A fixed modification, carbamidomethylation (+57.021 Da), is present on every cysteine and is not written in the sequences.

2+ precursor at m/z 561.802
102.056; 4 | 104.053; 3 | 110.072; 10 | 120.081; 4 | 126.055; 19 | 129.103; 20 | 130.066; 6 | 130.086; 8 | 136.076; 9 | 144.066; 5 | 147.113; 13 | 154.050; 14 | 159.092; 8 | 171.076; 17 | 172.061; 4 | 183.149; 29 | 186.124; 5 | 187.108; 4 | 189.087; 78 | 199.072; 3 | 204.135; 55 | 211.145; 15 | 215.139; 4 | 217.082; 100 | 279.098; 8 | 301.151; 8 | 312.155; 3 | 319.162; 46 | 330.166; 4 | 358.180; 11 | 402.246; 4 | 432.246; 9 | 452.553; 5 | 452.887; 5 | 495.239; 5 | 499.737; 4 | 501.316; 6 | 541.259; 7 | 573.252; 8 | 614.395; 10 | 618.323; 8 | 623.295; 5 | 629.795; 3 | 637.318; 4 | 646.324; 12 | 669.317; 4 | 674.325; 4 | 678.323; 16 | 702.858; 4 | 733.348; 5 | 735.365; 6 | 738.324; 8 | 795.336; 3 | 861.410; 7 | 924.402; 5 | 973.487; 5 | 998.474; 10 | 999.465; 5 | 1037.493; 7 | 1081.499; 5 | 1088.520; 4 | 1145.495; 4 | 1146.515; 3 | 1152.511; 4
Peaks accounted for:
402.246  y4
501.316  y5
614.395  y6
279.098  b2
104.053  immonium M
136.076  immonium Y
Candidate sequences:
#1 YDMVLVAVGR (confidence 90%)
Bonds covered: 4 of 9
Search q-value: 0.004
Stretches of unproven order: Y1-D2, M3-V4, A7-R10

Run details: The enzyme used for digestion was trypsin. The fragmentation method was HCD, and the measurements were made on Q Exactive HF.